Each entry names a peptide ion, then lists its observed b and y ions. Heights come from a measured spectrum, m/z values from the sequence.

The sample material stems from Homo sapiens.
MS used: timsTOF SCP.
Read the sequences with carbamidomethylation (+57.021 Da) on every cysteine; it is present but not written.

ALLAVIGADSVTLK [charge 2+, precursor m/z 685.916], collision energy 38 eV
  260.197 | 355 (y2)
  298.213 | 672 (b3)
  361.245 | 724 (y3)
  369.250 | 1000 (b4)
  468.318 | 383 (b5)
  547.345 | 293 (y5)
  581.402 | 427 (b6)
  662.372 | 241 (y6)
  709.461 | 276 (b8)
  733.409 | 307 (y7)
  790.430 | 269 (y8)
  824.488 | 193 (b9)
  903.515 | 286 (y9)
  1002.583 | 31 (y10)
  1073.620 | 203 (y11)
  1186.704 | 210 (y12)

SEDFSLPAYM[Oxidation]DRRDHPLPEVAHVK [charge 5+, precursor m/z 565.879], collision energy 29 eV
  332.109 | 821 (b3)
  383.240 | 545 (y3)
  390.224 | 1000 (y7 2+)
  454.277 | 572 (y4)
  495.293 | 62 (y9 2+)
  553.346 | 627 (y5)
  566.209 | 607 (b5)
  682.388 | 497 (y6)
  779.441 | 166 (y7)
  1126.637 | 145 (y10)

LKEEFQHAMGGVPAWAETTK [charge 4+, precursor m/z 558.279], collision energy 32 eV
  248.160 | 484 (y2)
  349.208 | 493 (y3)
  371.229 | 484 (b3)
  452.232 | 405 (y8 2+)
  456.732 | 516 (b7 2+)
  478.251 | 172 (y4)
  492.251 | 591 (b8 2+)
  500.271 | 205 (b4)
  549.288 | 312 (y5)
  586.282 | 400 (b10 2+)
  614.793 | 912 (b11 2+)
  664.327 | 679 (b12 2+)
  735.367 | 1000 (y6)
  806.404 | 321 (y7)
  903.457 | 93 (y8)
  912.457 | 428 (b7)
  1228.578 | 414 (b11)

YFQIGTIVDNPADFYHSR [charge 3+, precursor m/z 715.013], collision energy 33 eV
  262.151 | 688 (y2)
  311.139 | 780 (b2)
  399.210 | 734 (y3)
  439.198 | 682 (b3)
  496.733 | 717 (y8 2+)
  552.282 | 682 (b4)
  553.754 | 861 (y9 2+)
  562.273 | 619 (y4)
  609.303 | 260 (b5)
  611.268 | 647 (y10 2+)
  660.802 | 878 (y11 2+)
  709.342 | 243 (y5)
  710.351 | 301 (b6)
  717.344 | 1000 (y12 2+)
  767.868 | 399 (y13 2+)
  796.379 | 994 (y14 2+)
  823.435 | 474 (b7)
  824.369 | 382 (y6)
  852.921 | 959 (y15 2+)
  895.406 | 249 (y7)
  916.950 | 734 (y16 2+)
  922.503 | 324 (b8)
  990.484 | 729 (y17 2+)
  992.458 | 821 (y8)
  1106.501 | 387 (y9)
  1151.573 | 312 (b10)
  1221.528 | 555 (y10)